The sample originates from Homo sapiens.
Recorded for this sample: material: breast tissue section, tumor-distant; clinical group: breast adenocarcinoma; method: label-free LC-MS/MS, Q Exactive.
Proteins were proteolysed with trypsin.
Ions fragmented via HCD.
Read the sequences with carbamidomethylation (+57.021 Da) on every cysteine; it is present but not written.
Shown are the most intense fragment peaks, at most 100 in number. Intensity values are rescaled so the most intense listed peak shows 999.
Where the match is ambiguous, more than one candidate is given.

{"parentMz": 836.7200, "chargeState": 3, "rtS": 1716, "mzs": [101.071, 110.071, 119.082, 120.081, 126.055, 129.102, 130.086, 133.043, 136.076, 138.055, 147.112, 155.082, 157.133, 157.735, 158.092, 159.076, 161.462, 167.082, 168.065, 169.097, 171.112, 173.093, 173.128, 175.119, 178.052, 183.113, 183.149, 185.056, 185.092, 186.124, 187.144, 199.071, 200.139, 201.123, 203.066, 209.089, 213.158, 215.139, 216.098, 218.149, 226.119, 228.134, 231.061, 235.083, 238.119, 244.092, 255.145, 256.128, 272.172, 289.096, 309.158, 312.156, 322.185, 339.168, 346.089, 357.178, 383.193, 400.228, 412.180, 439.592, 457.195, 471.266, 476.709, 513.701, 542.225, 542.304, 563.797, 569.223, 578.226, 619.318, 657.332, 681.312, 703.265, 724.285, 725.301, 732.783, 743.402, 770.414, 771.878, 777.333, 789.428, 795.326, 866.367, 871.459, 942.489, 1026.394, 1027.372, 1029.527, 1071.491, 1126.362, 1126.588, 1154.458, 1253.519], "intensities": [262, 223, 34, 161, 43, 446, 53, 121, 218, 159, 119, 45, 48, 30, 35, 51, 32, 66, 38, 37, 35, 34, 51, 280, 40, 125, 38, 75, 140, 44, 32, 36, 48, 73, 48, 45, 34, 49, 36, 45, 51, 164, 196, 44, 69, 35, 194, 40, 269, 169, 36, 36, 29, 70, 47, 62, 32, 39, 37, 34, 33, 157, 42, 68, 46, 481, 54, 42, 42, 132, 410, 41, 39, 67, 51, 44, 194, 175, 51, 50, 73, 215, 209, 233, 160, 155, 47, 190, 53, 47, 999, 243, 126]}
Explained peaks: 175.12 [y1]; 272.17 [y2]; 400.23 [y3]; 471.27 [y4]; 542.30 [y5]; 657.33 [y6]; 770.41 [y7]; 871.46 [y8]; 942.49 [y9]; 1029.53 [y10]; 1126.59 [y11]; 563.80 [y11^2+]; 231.06 [b2]; 346.09 [b3]; 724.29 [b7]; 795.33 [b8]; 866.37 [b9]; 1026.39 [b10]; 513.70 [b10^2+]; 1154.46 [b11]; 1253.52 [b12]; 158.09 [y1-17]; 255.15 [y2-17]; 619.32 [y12-18^2+]; 569.22 [b6-18]; 203.07 [a2]; 155.08 [int AT-18]; 159.08 [int SA]; 167.08 [int PS-18]; 173.09 [int AT]; 185.09 [int PS]; 187.14 [int TL-28]; 200.14 [int QV-28]; 215.14 [int TL]; 226.12 [int QP]; 228.13 [int QV]; 238.12 [int PSA-18]; 244.09 [int DGA]; 256.13 [int PSA]; 289.10 [int CQ]; 322.19 [int ALH]; 357.18 [int QVQ[Deamidated]]; 101.07 [imm Q]; 110.07 [imm H]; 133.04 [imm C(cam)]
Match: DDDGALHAACQVQ[Deamidated]PSATLDAAQPR
Probability: 0.85
Other candidates: DDDGALHAACQVQPSATLDAAQPR as its M+1 isotope (0.15)
Elemental formula: C102H162N32O40S | Calculated mass: 2507.1347 Da | Precursor error: +1.4 ppm | Backbone bonds with an ion: 19 of 23 | Organism: Homo sapiens | Order not shown by the fragments: G4-H7